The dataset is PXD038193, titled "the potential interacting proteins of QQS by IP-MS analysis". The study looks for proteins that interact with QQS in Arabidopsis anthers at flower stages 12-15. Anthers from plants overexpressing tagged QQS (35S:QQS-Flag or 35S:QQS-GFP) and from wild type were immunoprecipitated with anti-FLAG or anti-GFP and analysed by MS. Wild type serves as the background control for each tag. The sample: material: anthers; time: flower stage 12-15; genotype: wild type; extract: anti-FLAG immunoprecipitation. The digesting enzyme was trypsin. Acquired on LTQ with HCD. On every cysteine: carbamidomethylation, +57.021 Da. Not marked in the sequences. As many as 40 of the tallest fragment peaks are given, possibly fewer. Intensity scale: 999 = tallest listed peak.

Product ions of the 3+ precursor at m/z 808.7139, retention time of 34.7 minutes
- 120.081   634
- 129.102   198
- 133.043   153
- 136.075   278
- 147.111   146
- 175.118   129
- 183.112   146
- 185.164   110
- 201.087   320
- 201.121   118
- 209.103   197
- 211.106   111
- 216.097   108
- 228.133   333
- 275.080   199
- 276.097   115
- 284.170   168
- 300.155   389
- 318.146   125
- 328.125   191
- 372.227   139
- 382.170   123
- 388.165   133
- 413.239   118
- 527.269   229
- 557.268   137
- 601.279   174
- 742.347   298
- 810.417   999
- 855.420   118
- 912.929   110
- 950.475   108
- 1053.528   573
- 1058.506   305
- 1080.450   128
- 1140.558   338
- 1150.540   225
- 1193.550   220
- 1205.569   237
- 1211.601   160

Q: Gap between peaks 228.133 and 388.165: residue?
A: The gap comes to 160.032. The residue that fits is cysteine (C) with carbamidomethylation, residue mass 160.031.

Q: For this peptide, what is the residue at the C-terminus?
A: The residue is lysine (K).

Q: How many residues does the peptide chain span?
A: The peptide has 22 residues.

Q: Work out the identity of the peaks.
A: y1 +K = 147.111 | y2 +H = 284.170 | y5 +GTD = 557.268 | y7 +GQ = 742.347 | y8 +L = 855.420 | y10 +PT = 1053.528 | y10^2+ = 527.269 | y11 +S = 1140.558 | y12 +A = 1211.601 | b2 +LN = 228.133 | b3 +C = 388.165 | b5 +NV = 601.279 | y1-18 = 129.102 | y3-17 = 382.170 | b2-17 = 211.106 | TN internal = 216.097 | NC internal = 275.080 | imm F = 120.081 | imm C(cam) = 133.043 | imm Y = 136.075

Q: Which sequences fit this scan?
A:
- LNCNVSYTNFASPTLGQGTDHK, 0.99

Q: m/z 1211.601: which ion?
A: m/z 1211.601 is identified as y12, representing the last 12 residues (ASPTLGQGTDHK), charge 1+.

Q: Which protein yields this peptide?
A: Exosome complex component RRP41-like (RRP41L, A2RVK7), residues 91 to 112.

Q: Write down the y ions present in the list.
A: y1, y2, y5, y7, y8, y10, y11 and y12.

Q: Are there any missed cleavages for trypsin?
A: No.